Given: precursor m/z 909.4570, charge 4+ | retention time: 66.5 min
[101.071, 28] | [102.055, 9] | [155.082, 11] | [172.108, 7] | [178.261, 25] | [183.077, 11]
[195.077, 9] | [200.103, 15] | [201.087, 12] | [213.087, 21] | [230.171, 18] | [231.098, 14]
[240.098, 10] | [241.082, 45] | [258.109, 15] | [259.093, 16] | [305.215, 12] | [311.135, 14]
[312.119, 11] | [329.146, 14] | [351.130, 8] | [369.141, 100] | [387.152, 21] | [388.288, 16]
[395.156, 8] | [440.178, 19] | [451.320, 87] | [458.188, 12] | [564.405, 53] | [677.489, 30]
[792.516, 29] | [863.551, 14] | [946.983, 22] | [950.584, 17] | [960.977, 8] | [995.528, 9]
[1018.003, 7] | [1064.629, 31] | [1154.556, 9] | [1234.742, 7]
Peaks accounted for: 101.071 is Imm-Q, 102.055 is a1, 172.108 is internal QA-CO, 183.077 is internal AE-H2O, 200.103 is internal QA, 201.087 is internal AE, 213.087 is internal PD, 231.098 is a2, 240.098 is internal EQ-H2O, 241.082 is b2-H2O, 258.109 is internal EQ, 259.093 is b2, 305.215 is intact tag, 311.135 is internal EQA-H2O, 329.146 is internal EQA, 369.141 is b3-H2O, 387.152 is b3, 440.178 is b4-H2O, 451.320 is y1, 458.188 is b4, 564.405 is y2, 677.489 is y3, 792.516 is y4, 863.551 is y5, 950.584 is y6, 1064.629 is y7, 1234.742 is y9
Rank 1: EEQAEPDGTEDADK(tmtpro)SAYLM(ox)GLNSADLLK(tmtpro) (moderate, 75%) or EEQAEP(ox)DGTEDADK(tmtpro)SAYLMGLNSADLLK(tmtpro) (very low, 15%)
Source protein: Myosin-6 (Myh6, Q02566)
Residues: 371-398
Protein's organism: Mus musculus

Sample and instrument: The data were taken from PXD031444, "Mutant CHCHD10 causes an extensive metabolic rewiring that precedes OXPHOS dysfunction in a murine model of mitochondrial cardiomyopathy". The specimen is from Mus musculus. Peptides were produced with trypsin as the protease. Measured on Orbitrap Fusion Lumos (HCD).